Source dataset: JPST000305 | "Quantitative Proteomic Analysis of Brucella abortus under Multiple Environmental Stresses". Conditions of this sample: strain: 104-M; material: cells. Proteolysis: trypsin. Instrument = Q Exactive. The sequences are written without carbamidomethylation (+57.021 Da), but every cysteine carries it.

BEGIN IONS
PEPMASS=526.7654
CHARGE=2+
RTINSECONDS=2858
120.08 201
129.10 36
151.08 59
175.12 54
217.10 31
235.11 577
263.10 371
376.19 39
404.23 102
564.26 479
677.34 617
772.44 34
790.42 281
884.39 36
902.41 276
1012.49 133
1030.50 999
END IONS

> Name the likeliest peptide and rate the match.
DFILCSAAR
Reliability: 99%
Competing matches: none

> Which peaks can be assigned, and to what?
  677.34 y6
  235.11 a2
  564.26 y5
  263.10 b2
  790.42 y7
  120.08 imm F
  404.23 y4
  175.12 y1
  376.19 b3